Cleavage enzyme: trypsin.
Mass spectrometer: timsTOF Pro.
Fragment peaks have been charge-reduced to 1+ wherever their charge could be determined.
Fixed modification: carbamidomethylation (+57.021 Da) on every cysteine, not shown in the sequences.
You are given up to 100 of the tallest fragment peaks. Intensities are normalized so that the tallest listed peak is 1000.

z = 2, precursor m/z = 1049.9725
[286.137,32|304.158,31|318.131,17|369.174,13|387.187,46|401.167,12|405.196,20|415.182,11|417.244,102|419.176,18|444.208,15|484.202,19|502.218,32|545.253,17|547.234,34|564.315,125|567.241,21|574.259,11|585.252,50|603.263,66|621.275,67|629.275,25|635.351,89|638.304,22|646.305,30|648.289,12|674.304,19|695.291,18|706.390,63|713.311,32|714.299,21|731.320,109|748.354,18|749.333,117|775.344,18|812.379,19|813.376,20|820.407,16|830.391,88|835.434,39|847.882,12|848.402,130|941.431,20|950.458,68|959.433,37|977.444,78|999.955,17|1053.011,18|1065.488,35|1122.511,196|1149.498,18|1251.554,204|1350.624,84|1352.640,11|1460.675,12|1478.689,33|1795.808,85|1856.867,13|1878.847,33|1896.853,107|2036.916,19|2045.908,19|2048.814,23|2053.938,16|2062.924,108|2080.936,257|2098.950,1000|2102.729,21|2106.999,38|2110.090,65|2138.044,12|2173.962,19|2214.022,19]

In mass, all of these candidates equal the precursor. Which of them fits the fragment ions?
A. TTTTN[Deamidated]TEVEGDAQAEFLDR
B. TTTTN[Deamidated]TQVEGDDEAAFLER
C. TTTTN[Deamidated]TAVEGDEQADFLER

Option: B; peptide: TTTTN[Deamidated]TQVEGDDEAAFLER. Matching b and y ions: 6 for A, 20 for B and 11 for C.

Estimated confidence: very high
Ion assignments:
  417.244 y3 +LER
  564.315 y4 +F
  635.351 y5 +A
  706.390 y6 +A
  835.434 y7 +E
  950.458 y8 +D
  1065.488 y9 +D
  1122.511 y10 +G
  1251.554 y11 +E
  1350.624 y12 +V
  1478.689 y13 +Q
  847.882 y15^2 +N[Deamidated]T
  1896.853 y17 +TT
  405.196 b4
  621.275 b6 +N[Deamidated]T
  749.333 b7 +Q
  848.402 b8 +V
  977.444 b9 +E
  1149.498 b11 +GD
  1795.808 b17
  1460.675 y13-H2O
  1878.847 y17-H2O
  286.137 b3-H2O
  387.187 b4-H2O
  502.218 b5-H2O
  603.263 b6-H2O
  731.320 b7-H2O
  830.391 b8-H2O
  959.433 b9-H2O
  820.407 a8
  2098.950 prec
  318.131 int TTN[Deamidated]
  401.167 int VEGD
  419.176 int TTTN[Deamidated]
  444.208 int N[Deamidated]TQV